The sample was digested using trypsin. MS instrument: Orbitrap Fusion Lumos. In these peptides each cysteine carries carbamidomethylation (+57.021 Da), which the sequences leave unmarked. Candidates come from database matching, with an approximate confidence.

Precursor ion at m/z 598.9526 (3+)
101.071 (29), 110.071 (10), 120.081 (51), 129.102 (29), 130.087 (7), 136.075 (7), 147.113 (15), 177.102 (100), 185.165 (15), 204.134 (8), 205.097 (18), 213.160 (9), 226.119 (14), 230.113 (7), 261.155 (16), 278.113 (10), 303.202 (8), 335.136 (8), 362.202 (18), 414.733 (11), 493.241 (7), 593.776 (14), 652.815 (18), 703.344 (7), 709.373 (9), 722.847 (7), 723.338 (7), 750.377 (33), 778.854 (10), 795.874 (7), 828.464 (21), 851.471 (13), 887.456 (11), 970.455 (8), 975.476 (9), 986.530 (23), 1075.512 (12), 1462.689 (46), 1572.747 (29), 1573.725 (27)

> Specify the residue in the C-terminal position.
Lysine [K].

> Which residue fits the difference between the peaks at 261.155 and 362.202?
They sit 101.047 apart, and that matches threonine (T) (residue mass 101.048).

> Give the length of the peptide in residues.
Length: 17 residues.

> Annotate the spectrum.
* 101.07 = immonium Q
* 110.07 = immonium H
* 120.08 = immonium F
* 129.10 = y1-H2O+
* 130.09 = y1-NH3+
* 147.11 = y1+
* 177.10 = a2+
* 205.10 = b2+
* 230.11 = internal TQ
* 261.16 = y2+
* 362.20 = y3+
* 493.24 = y4+
* 593.78 = y11-NH3++
* 652.82 = y12++
* 703.34 = y13++
* 722.85 = y14-H2O++
* 723.34 = y14-NH3++
* 750.38 = y7+
* 795.87 = y15++
* 1075.51 = y10+
* 1462.69 = y14+
* 1572.75 = y15-H2O+
* 1573.73 = y15-NH3+

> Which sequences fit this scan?
GFQGTTQTSHGSLMTNK
Posterior probability: 99%
Alternative assignments: nothing close

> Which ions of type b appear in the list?
b2.

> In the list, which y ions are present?
y1, y2, y3, y4, y7, y10, y12, y13, y14 and y15.

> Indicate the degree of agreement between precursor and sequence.
The m/z should be 598.9528 in theory, so the error is -0.4 ppm.

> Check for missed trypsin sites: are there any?
Missed sites: 0.